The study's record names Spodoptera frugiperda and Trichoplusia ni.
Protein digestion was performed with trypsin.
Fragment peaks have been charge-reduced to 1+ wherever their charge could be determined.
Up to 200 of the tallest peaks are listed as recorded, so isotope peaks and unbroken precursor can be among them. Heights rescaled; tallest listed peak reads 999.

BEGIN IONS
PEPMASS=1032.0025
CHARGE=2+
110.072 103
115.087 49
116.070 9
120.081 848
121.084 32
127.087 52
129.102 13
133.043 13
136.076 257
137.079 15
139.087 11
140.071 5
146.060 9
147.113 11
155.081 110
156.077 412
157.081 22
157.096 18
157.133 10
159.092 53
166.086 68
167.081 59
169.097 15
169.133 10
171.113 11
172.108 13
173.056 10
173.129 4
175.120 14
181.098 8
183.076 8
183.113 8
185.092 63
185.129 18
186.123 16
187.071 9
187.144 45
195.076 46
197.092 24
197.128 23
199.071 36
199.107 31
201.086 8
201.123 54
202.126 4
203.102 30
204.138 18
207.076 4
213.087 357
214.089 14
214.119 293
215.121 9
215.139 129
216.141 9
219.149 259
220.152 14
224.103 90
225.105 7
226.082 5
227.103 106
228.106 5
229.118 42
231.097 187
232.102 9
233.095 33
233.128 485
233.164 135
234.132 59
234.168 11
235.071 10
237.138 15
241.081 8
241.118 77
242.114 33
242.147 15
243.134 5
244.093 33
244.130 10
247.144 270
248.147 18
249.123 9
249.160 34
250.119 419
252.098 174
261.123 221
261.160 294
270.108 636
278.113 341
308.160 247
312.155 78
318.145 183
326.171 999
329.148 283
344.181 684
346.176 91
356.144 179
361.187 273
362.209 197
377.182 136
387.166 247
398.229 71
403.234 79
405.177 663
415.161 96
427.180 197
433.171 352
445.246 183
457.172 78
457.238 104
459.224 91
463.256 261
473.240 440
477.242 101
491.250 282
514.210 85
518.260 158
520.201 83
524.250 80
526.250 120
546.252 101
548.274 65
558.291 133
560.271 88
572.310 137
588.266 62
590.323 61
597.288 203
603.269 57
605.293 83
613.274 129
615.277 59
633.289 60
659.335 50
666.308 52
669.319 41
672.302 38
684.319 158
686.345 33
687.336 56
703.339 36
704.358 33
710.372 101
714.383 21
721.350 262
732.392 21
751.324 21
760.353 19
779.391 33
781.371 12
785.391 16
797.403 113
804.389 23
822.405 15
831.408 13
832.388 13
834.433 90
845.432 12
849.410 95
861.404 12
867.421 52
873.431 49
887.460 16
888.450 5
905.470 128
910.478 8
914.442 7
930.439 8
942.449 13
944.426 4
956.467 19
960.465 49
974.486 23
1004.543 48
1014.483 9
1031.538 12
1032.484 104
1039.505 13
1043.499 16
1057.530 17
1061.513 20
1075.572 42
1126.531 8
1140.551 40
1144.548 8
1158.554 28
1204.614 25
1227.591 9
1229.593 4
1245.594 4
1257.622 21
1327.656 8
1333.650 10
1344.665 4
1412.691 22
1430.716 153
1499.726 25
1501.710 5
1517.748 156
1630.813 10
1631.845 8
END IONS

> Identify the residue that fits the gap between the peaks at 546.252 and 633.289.
The step is 87.037; serine (S) has residue mass 87.032 and matches it.

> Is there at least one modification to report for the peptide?
None.

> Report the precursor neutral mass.
The value is 2061.990 Da, the product of (m/z − 1.00728) and 2.

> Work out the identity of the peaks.
156.077: y1, 457.238: y4, 558.291: y5, 721.350: y6, 834.433: y7, 905.470: y8, 1004.543: y9, 1075.572: y10, 1204.614: y11, 1333.650: y12, 1430.716: y13, 1517.748: y14, 974.486: y18++, 173.056: b2, 270.108: b3, 433.171: b4, 546.252: b5, 633.289: b6, 703.339: y6-H2O, 887.460: y8-H2O, 1412.691: y13-H2O, 1499.726: y14-H2O, 888.450: y16-H2O++, 252.098: b3-H2O, 415.161: b4-H2O, 615.277: b6-H2O, 242.114: a3, 405.177: a4, 518.260: a5, 605.293: a6, 242.147: int AVA, 318.145: int GPY, 356.144: int PEE, 427.180: int PEEA, 526.250: int PEEAV, 597.288: int PEEAVA, 687.336: int PYISPE, 110.072: imm H, 136.076: imm Y, 137.079: imm Y 13C, 157.081: y1 13C

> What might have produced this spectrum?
{"DGPYISPEEAVAIYTTTVH": "confident"}

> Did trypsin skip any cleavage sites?
No, none.

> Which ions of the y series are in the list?
y1, y4, y5, y6, y7, y8, y9, y10, y11, y12, y13, y14 and y18.